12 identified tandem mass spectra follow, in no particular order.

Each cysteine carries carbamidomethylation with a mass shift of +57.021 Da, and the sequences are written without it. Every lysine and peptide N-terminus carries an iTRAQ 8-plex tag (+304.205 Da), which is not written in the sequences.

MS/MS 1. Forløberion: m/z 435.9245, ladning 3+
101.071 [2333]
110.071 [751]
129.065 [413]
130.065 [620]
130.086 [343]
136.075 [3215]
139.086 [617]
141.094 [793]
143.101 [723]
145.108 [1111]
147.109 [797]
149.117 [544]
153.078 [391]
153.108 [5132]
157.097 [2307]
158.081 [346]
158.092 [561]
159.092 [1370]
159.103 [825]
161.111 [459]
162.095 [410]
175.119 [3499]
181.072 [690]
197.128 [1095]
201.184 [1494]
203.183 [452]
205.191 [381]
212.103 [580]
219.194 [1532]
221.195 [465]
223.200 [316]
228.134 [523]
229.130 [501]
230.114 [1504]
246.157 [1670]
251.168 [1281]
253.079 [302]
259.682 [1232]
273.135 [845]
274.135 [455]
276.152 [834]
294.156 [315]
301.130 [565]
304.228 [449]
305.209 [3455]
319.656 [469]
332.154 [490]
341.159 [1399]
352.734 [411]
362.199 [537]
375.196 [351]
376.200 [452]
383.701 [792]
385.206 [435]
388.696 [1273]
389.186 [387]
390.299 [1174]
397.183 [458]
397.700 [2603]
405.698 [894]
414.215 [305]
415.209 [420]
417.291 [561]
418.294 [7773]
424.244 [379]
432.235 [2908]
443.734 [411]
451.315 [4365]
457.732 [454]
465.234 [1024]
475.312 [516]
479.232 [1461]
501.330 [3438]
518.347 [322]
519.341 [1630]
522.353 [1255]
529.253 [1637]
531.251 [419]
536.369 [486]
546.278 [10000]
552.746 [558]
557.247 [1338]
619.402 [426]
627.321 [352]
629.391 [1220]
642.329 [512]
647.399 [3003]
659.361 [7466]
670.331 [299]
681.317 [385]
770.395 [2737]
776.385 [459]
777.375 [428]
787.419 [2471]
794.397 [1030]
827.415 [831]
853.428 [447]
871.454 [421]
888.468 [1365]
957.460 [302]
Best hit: ITQINWAR
Reliability: almost certain, 99%
Ions assigned: {"546.278": "y4+", "418.294": "b1+", "659.361": "y5+", "175.119": "y1+", "501.330": "b2-H2O+", "647.399": "b3+", "432.235": "y3+", "770.395": "y6-NH3+", "787.419": "y6+", "101.071": "imm. Q", "246.157": "y2+", "529.253": "y4-NH3+", "519.341": "b2+", "230.114": "TQ internal", "159.092": "imm. W", "888.468": "y7+", "629.391": "b3-H2O+", "390.299": "a1+", "273.135": "NW-CO internal", "212.103": "TQ-H2O internal", "301.130": "NW internal", "158.092": "y1-NH3+", "228.134": "IN internal", "642.329": "y5-NH3+", "229.130": "y2-NH3+", "619.402": "a3+", "415.209": "y3-NH3+", "414.215": "INW internal"}

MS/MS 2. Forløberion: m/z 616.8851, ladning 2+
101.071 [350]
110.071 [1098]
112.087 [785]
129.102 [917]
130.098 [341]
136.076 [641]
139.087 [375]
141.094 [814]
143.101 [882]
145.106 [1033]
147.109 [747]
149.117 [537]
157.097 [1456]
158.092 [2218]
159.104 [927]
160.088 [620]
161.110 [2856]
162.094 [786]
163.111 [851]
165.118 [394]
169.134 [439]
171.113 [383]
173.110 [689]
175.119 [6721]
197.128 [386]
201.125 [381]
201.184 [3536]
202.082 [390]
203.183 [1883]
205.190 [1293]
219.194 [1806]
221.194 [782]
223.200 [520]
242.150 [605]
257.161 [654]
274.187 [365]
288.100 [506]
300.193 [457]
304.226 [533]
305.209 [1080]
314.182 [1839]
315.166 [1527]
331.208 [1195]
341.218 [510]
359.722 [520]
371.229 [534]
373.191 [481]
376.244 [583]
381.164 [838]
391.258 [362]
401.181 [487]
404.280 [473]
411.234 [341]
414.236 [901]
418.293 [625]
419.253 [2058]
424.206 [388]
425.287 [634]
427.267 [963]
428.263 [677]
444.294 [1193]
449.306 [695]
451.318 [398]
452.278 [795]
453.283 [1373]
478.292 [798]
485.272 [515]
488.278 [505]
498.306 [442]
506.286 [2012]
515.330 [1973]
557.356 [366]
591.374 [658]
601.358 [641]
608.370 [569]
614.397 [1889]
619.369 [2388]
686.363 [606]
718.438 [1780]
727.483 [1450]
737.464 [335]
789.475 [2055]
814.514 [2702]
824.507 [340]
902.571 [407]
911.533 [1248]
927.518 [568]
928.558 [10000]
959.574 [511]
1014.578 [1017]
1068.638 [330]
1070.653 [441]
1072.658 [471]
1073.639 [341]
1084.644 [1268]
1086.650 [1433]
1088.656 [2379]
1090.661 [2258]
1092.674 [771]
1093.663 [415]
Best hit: NSLVALGVR
Reliability: almost certain, 99%
Ions assigned: {"175.119": "y1+", "814.514": "y8+", "619.369": "b3+", "158.092": "y1-NH3+", "419.253": "b1+", "789.475": "b5+", "506.286": "b2+", "515.330": "y5+", "614.397": "y6+", "314.182": "y3-NH3+", "718.438": "b4+", "727.483": "y7+", "331.208": "y3+", "444.294": "y4+", "427.267": "y4-NH3+", "478.292": "a2+", "112.087": "imm. R-NH3", "591.374": "a3+", "257.161": "y2-NH3+", "601.358": "b3-H2O+", "242.150": "ALG internal", "608.370": "precursor-NH3++", "371.229": "SLVA internal", "959.574": "b7+", "341.218": "VALG internal", "488.278": "b2-H2O+", "300.193": "SLV internal", "498.306": "y5-NH3+", "274.187": "y2+", "391.258": "a1+"}

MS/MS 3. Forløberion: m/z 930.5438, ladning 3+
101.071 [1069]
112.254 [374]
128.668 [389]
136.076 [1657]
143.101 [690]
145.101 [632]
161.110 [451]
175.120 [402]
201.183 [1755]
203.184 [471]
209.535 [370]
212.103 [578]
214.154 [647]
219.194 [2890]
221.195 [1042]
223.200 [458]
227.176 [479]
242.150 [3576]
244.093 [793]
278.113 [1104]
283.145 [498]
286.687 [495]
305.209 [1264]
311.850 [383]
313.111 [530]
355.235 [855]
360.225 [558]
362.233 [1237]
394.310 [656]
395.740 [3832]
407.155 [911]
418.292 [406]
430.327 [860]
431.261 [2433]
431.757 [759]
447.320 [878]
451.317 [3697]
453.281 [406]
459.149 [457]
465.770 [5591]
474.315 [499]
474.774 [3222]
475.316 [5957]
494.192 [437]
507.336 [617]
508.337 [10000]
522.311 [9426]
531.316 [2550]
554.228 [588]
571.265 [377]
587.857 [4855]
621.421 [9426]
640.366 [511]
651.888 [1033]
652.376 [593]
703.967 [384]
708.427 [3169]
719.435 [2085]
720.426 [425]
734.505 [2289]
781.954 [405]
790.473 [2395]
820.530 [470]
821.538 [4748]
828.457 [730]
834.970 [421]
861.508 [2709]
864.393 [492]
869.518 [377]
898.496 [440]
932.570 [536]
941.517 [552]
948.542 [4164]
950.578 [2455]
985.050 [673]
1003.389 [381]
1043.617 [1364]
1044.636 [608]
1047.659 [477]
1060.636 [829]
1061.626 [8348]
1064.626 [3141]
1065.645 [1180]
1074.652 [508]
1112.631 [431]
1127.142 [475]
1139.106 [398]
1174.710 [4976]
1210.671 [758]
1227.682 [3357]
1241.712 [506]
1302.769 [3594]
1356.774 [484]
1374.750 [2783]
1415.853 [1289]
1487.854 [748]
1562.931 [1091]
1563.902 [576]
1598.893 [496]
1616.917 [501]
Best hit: GLPFAASLIQLFYNESIIGK
Reliability: almost certain, 99%
Ions assigned: {"508.337": "y2+", "621.421": "y3+", "1061.626": "b8+", "475.316": "b2+", "1174.710": "b9+", "821.538": "y5+", "948.542": "b7+", "451.317": "y1+", "1302.769": "b10+", "242.150": "IQ internal", "1227.682": "y8+", "1064.626": "y7+", "1374.750": "y9+", "861.508": "b6+", "950.578": "y6+", "790.473": "b5+", "734.505": "y4+", "719.435": "b4+", "136.076": "imm. Y", "1043.617": "b8-H2O+", "1415.853": "b11+", "305.209": "whole tag", "362.233": "b1+", "278.113": "YN internal", "1562.931": "b12+", "101.071": "imm. Q", "407.155": "YNE internal", "447.320": "a2+", "355.235": "LIQ internal", "244.093": "NE internal", "214.154": "IQ-CO internal", "932.570": "y6-H2O+", "227.176": "LI internal"}

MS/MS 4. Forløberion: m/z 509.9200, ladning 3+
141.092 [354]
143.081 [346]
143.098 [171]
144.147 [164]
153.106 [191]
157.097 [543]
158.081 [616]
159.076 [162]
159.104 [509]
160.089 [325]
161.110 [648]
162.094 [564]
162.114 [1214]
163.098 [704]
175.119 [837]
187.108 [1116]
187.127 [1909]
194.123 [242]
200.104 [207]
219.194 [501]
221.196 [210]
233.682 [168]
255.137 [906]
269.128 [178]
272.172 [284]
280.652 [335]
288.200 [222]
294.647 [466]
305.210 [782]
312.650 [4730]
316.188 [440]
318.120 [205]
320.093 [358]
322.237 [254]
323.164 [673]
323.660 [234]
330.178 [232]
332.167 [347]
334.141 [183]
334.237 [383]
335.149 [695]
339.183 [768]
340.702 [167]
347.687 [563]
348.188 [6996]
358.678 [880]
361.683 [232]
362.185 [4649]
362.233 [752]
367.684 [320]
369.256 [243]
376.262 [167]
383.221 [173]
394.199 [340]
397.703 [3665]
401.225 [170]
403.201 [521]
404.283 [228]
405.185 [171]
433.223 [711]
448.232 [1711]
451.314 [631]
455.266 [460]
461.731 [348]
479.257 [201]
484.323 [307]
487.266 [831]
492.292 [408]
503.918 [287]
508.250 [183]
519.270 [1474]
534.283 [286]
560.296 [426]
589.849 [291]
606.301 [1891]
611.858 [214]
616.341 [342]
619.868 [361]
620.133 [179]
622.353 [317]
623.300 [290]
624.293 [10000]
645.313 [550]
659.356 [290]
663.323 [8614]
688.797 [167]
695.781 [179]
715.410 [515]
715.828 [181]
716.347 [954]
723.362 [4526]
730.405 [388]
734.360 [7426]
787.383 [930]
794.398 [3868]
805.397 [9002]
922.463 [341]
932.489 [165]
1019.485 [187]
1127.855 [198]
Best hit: GM(+15.99)DVAAGSAICR
Reliability: almost certain, 99%
Ions assigned: {"624.293": "b3+", "805.397": "y8+", "663.323": "y6+", "734.360": "y7+", "723.362": "b4+", "794.398": "b5+", "606.301": "y5+", "448.232": "y3+", "519.270": "y4+", "716.347": "y7-H2O+", "787.383": "y8-H2O+", "358.678": "y7-H2O++", "175.119": "y1+", "305.210": "whole tag", "362.233": "b1+", "335.149": "y2+", "323.164": "y6-H2O++", "645.313": "y6-H2O+", "403.201": "y8++", "294.647": "y5-H2O++", "560.296": "b3-CH4SO+", "730.405": "b5-CH4SO+", "334.237": "a1+", "332.167": "y6++", "143.081": "AA internal", "922.463": "b7+", "394.199": "y8-H2O++", "367.684": "y7++", "503.918": "precursor-H2O+++", "200.104": "AAG internal", "318.120": "y2-NH3+", "1019.485": "y10+", "159.076": "SA internal"}

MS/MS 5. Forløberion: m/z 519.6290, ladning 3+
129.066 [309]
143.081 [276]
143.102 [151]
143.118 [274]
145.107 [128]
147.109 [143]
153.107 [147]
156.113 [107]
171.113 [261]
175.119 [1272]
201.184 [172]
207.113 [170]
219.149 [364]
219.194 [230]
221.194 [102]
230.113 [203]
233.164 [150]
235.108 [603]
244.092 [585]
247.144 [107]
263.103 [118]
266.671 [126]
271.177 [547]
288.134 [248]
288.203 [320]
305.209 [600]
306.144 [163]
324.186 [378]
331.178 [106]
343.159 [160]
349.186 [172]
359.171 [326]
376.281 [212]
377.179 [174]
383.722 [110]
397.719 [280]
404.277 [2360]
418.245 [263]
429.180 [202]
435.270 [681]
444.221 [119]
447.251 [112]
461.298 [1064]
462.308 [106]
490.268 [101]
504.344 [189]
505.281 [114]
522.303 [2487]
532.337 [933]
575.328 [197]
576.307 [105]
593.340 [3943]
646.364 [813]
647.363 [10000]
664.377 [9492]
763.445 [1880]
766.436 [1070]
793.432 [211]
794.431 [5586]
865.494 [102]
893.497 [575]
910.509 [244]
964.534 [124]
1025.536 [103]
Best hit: VGADFVAASFIR
Reliability: almost certain, 99%
Ions assigned: {"647.363": "b4+", "664.377": "y6+", "794.431": "b5+", "593.340": "y5+", "522.303": "y4+", "404.277": "b1+", "763.445": "y7+", "175.119": "y1+", "766.436": "a5+", "461.298": "b2+", "532.337": "b3+", "646.364": "y6-H2O+", "435.270": "y3+", "235.108": "SF internal", "305.209": "whole tag", "244.092": "GAD internal", "893.497": "b6+", "271.177": "y2-NH3+", "219.149": "FV-CO internal", "288.203": "y2+", "129.066": "GA internal", "143.081": "AA internal", "143.118": "VA-CO internal", "418.245": "y3-NH3+", "171.113": "VA internal", "288.134": "ASF-H2O internal", "910.509": "y8+", "376.281": "a1+", "230.113": "AAS internal", "575.328": "y5-H2O+", "504.344": "a3+", "377.179": "AASF internal", "207.113": "SF-CO internal", "306.144": "ASF internal", "964.534": "b7+", "263.103": "DF internal", "505.281": "y4-NH3+", "447.251": "y8-NH3++", "247.144": "FV internal", "576.307": "y5-NH3+", "1025.536": "y9+"}

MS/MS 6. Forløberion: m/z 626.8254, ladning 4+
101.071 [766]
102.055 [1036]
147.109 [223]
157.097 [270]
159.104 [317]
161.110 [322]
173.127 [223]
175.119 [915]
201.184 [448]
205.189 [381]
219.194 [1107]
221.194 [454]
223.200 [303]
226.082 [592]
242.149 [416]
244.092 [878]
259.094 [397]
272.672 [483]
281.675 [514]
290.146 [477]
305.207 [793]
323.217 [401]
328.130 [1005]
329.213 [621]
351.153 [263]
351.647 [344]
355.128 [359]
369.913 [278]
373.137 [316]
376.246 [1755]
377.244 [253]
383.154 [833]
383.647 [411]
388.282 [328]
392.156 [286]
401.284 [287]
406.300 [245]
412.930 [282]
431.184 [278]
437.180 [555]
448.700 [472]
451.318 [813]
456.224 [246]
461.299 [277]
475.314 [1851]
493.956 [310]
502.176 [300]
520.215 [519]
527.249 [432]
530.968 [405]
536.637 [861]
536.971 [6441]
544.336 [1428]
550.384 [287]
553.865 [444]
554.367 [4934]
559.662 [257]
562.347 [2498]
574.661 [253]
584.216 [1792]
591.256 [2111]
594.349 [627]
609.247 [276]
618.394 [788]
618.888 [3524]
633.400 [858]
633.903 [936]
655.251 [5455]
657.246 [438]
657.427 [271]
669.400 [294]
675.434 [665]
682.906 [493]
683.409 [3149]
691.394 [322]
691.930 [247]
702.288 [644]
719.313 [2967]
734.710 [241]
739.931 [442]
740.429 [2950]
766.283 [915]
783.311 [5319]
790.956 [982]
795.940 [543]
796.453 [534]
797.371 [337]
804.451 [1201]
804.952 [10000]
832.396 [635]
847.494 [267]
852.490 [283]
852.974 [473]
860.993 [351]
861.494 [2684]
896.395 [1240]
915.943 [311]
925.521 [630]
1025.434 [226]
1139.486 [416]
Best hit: AVSIKEENELQAM(+15.99)M(+15.99)DR
Reliability: almost certain, 99%
Ions assigned: {"804.952": "b9++", "655.251": "y5+", "783.311": "y6+", "554.367": "b5++", "618.888": "b6++", "683.409": "b7++", "719.313": "y6-CH4SO+", "740.429": "b8++", "861.494": "b10++", "562.347": "b3+", "591.256": "y5-CH4SO+", "475.314": "b2+", "584.216": "y4+", "376.246": "b1+", "544.336": "b3-H2O+", "896.395": "y7+", "102.055": "imm. E", "328.130": "y5++", "175.119": "y1+", "766.283": "y6-NH3+", "244.092": "EN internal", "383.154": "y6-H2O++", "101.071": "imm. Q", "675.434": "b4+", "832.396": "y7-CH4SO+", "925.521": "b11++", "226.082": "EN-H2O internal", "437.180": "y3+", "795.940": "b9-H2O++", "796.453": "b9-NH3++", "520.215": "y4-CH4SO+", "290.146": "y2+", "852.974": "b10-NH3++", "448.700": "y7++", "242.149": "LQ internal", "1139.486": "y9+", "383.647": "y6-NH3++", "691.394": "KEE internal", "502.176": "EENE internal", "392.156": "y6++", "852.490": "b10-H2O++", "657.427": "b4-H2O+", "1025.434": "y8+"}

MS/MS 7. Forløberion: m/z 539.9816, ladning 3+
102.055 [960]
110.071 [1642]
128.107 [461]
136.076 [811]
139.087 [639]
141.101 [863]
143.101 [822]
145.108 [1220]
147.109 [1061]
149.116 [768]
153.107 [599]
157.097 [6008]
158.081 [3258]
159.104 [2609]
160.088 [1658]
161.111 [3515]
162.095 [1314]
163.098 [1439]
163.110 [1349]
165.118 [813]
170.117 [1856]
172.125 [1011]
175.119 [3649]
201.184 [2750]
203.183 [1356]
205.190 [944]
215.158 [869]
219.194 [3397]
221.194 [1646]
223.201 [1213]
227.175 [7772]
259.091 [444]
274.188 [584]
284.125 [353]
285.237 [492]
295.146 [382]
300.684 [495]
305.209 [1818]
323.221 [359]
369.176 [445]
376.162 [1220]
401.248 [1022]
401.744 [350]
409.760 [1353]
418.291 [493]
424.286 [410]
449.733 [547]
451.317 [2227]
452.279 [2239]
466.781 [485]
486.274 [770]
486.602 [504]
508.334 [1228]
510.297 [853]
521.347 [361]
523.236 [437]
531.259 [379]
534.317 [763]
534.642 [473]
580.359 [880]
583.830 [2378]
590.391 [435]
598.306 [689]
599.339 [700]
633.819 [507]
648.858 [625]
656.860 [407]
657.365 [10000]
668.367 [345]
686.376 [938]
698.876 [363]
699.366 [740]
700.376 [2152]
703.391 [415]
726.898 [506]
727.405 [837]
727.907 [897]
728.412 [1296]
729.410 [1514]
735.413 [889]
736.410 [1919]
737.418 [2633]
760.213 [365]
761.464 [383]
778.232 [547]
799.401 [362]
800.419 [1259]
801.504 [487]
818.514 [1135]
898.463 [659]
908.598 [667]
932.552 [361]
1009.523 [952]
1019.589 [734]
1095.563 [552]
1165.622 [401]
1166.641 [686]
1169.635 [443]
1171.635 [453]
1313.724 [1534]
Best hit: FFSNPNKR
Reliability: highly likely, 95%
Ions assigned: {"175.119": "y1+", "583.830": "y7++", "452.279": "b1+", "305.209": "whole tag", "409.760": "y4++", "800.419": "b4+", "818.514": "y4+", "401.248": "y4-NH3++", "686.376": "b3+", "510.297": "y6++", "1019.589": "y6+", "599.339": "b2+", "1166.641": "y7+", "466.781": "y5++", "590.391": "y2-NH3+", "424.286": "a1+", "932.552": "y5+", "668.367": "b3-H2O+"}

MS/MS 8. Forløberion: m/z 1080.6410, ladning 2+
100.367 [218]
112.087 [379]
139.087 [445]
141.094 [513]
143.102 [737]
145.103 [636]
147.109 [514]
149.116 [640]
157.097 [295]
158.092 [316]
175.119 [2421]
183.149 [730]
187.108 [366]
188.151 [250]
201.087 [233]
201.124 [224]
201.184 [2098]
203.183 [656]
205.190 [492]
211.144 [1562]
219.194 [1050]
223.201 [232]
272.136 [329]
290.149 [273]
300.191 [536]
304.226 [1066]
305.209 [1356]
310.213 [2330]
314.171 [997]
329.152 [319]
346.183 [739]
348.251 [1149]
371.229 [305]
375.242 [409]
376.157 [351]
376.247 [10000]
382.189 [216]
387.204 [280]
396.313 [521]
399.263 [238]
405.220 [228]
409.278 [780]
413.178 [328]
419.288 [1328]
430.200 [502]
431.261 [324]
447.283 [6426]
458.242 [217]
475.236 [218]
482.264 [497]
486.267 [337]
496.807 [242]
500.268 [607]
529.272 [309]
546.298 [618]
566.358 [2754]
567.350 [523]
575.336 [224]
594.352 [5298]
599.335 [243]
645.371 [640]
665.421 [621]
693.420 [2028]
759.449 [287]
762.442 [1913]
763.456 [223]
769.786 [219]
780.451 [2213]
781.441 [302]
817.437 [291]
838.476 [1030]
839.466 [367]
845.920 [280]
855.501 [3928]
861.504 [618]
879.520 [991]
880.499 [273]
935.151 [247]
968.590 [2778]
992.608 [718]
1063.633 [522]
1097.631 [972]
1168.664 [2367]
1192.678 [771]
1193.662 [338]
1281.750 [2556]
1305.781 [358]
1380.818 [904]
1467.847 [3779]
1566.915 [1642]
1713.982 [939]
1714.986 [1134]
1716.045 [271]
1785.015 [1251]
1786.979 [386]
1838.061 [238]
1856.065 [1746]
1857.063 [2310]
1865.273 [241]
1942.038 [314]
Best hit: AAFVSVLAEIPLVVTGNR
Reliability: almost certain, 99%
Ions assigned: {"376.247": "b1+", "447.283": "b2+", "594.352": "b3+", "855.501": "y8+", "1467.847": "y14+", "968.590": "y9+", "566.358": "a3+", "1281.750": "y12+", "175.119": "y1+", "1168.664": "y11+", "310.213": "PLV internal", "780.451": "b5+", "693.420": "b4+", "762.442": "b5-H2O+", "1566.915": "y15+", "211.144": "IP internal", "305.209": "whole tag", "419.288": "a2+", "1785.015": "y17+", "348.251": "a1+", "1714.986": "y16+ 13C", "838.476": "y8-NH3+", "314.171": "LAE internal", "879.520": "b6+", "1097.631": "y10+", "1713.982": "y16+", "1380.818": "y13+", "409.278": "PLVV internal", "1192.678": "b9+", "346.183": "y3+", "183.149": "IP-CO internal", "992.608": "b7+", "645.371": "y6+", "546.298": "y5+", "861.504": "b6-H2O+", "300.191": "SVL internal", "567.350": "PLVVTG internal", "1063.633": "b8+", "430.200": "y4-NH3+", "112.087": "imm. R-NH3", "187.108": "VS internal", "1305.781": "b10+", "272.136": "y2-NH3+", "329.152": "y3-NH3+", "158.092": "y1-NH3+", "529.272": "y5-NH3+", "371.229": "SVLA internal", "201.087": "AE internal", "201.124": "VT internal"}

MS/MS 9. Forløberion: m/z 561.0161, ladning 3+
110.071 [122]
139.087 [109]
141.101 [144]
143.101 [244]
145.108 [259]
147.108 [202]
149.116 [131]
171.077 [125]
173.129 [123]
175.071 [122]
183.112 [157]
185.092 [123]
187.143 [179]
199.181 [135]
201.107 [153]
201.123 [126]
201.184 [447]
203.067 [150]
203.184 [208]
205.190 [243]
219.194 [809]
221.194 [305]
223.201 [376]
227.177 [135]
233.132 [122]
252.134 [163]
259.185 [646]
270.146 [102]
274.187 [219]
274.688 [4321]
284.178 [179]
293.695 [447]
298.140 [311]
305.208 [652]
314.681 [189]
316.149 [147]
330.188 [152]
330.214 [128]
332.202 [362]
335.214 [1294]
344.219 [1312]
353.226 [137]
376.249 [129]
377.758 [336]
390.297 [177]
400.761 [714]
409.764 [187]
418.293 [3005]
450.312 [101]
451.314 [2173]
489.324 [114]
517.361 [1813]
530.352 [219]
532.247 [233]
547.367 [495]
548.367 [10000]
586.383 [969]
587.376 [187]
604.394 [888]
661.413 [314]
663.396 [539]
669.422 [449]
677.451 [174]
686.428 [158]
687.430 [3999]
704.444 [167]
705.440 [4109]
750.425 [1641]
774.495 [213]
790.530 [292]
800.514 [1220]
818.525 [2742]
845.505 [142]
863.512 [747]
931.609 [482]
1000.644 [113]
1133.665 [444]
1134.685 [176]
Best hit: IVSTILSDPK
Reliability: almost certain, 99%
Ions assigned: {"548.367": "y2+", "274.688": "y2++", "705.440": "b4+", "687.430": "b4-H2O+", "418.293": "b1+", "818.525": "b5+", "451.314": "y1+", "517.361": "b2+", "750.425": "y4+", "800.514": "b5-H2O+", "586.383": "b3-H2O+", "604.394": "b3+", "863.512": "y5+", "663.396": "y3+", "931.609": "b6+", "1133.665": "b8+", "332.202": "y3++", "298.140": "LSD-H2O internal", "790.530": "a5+", "390.297": "a1+", "677.451": "a4+", "183.112": "LS-H2O internal", "203.067": "SD internal", "316.149": "LSD internal", "845.505": "y5-H2O+", "201.123": "LS internal", "173.129": "LS-CO internal", "175.071": "SD-CO internal"}

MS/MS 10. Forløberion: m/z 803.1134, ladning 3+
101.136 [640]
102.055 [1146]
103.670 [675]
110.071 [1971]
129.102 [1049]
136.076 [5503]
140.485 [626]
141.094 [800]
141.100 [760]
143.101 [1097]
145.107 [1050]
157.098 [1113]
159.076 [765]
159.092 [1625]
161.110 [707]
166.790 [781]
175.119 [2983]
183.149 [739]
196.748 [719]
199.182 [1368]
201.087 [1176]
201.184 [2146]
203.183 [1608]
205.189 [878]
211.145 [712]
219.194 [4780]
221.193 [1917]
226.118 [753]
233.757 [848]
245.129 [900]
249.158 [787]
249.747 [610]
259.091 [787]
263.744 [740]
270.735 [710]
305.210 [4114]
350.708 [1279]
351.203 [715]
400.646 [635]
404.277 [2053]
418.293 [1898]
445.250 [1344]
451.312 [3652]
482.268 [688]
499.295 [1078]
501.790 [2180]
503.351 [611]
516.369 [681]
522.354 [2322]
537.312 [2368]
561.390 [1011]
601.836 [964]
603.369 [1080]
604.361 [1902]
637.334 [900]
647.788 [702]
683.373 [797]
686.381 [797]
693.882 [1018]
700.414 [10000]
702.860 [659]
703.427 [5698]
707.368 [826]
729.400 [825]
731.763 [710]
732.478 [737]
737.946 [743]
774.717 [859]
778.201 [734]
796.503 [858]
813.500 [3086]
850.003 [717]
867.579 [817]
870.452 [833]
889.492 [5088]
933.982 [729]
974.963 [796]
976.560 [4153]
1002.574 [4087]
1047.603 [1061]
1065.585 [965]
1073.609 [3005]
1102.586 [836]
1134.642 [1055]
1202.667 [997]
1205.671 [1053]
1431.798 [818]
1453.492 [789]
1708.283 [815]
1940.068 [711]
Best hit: VLEEGGLAEASAYIPPFALR
Reliability: almost certain, 98%
Ions assigned: {"700.414": "y6+", "136.076": "imm. Y", "889.492": "b6+", "976.560": "y8+", "305.210": "whole tag", "1002.574": "b7+", "813.500": "y7+", "1073.609": "b8+", "175.119": "y1+", "404.277": "b1+", "350.708": "y6++", "102.055": "imm. E", "603.369": "y5+", "1047.603": "y9+", "1134.642": "y10+", "1205.671": "y11+", "1202.667": "b9+"}

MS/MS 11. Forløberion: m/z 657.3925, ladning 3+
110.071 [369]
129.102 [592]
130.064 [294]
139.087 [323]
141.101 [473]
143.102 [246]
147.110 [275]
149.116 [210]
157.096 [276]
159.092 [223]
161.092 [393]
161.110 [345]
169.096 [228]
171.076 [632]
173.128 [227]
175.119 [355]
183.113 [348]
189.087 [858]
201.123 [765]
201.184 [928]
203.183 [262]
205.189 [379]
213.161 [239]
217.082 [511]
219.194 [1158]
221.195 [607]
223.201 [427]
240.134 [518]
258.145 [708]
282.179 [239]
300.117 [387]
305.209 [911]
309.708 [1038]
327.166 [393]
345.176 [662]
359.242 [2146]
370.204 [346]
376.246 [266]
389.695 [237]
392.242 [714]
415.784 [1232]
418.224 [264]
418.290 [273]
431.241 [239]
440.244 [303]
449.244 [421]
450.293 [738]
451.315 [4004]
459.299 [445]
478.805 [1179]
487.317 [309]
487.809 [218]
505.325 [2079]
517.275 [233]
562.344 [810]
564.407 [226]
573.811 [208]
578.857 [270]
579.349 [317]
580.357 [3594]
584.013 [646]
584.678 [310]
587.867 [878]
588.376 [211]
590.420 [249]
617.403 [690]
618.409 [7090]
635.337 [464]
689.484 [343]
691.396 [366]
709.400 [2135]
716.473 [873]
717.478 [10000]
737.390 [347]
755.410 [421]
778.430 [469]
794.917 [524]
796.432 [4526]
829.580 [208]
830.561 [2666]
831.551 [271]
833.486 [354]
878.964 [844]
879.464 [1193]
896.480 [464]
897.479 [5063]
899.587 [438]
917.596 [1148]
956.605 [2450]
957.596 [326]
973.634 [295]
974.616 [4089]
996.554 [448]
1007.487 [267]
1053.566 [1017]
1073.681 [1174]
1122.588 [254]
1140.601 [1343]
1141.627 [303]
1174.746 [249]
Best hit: SLLVLSGVTSEEK
Reliability: almost certain, 99%
Ions assigned: {"717.478": "b4+", "618.409": "b3+", "897.479": "y5+", "796.432": "y4+", "974.616": "b7+", "451.315": "y1+", "580.357": "y2+", "830.561": "b5+", "956.605": "b7-H2O+", "709.400": "y3+", "505.325": "b2+", "1140.601": "y8+", "879.464": "y5-H2O+", "1073.681": "b8+", "917.596": "b6+", "1053.566": "y7+", "305.209": "whole tag", "189.087": "TS internal", "562.344": "y2-H2O+", "201.123": "LS internal", "392.242": "b1+", "258.145": "LSG internal", "345.176": "SGVT internal", "171.076": "TS-H2O internal", "129.102": "GV-CO internal", "240.134": "LSG-H2O internal", "217.082": "SE internal", "778.430": "y4-H2O+", "996.554": "y6+", "899.587": "b6-H2O+", "449.244": "y5++", "161.092": "TS-CO internal", "691.396": "y3-H2O+", "183.113": "LS-H2O internal", "689.484": "a4+", "487.317": "b2-H2O+", "440.244": "y5-H2O++", "157.096": "GV internal", "1122.588": "y8-H2O+", "590.420": "a3+", "213.161": "LV internal", "173.128": "LS-CO internal"}

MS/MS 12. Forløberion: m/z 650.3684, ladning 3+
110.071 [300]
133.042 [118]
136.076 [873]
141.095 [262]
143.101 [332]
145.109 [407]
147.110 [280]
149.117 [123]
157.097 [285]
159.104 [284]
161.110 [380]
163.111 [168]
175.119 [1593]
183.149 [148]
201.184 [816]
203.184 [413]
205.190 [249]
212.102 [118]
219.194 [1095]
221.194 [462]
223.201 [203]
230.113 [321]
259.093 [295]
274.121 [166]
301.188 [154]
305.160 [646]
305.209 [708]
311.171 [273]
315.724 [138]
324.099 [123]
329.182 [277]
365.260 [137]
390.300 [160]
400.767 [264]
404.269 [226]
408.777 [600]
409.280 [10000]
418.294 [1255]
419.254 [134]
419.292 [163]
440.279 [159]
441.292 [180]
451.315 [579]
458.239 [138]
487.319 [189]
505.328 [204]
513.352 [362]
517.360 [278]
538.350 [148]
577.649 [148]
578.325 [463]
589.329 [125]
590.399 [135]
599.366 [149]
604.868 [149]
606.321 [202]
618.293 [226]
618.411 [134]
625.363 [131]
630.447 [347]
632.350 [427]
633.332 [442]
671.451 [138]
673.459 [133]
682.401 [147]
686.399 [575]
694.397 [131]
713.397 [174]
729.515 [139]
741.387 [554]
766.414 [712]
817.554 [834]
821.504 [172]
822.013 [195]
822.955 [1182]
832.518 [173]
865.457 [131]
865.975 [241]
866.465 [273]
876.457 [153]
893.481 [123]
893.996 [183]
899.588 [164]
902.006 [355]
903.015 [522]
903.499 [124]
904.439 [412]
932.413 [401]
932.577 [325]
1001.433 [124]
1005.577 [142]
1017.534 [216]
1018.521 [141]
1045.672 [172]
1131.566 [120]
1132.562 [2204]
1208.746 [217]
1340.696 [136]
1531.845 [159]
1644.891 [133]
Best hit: ICYYIDPIKR
Reliability: highly likely, 90%
Ions assigned: {"409.280": "y4++", "1132.562": "b6+", "175.119": "y1+", "418.294": "b1+", "136.076": "imm. Y", "817.554": "y4+", "766.414": "y9++", "305.209": "whole tag", "686.399": "y8++", "741.387": "b3+", "578.325": "b2+", "932.577": "y5+", "400.767": "y4-NH3++", "1017.534": "b5+", "713.397": "a3+", "1045.672": "y6+", "390.300": "a1+", "604.868": "y7++", "590.399": "y2-NH3+", "324.099": "CY internal", "133.042": "imm. C(cam)"}

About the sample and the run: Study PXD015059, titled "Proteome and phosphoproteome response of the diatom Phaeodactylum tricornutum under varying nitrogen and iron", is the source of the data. The sample originates from Phaeodactylum tricornutum. Digestion protease: trypsin. Measurements were performed with LTQ Orbitrap Velos as the instrument.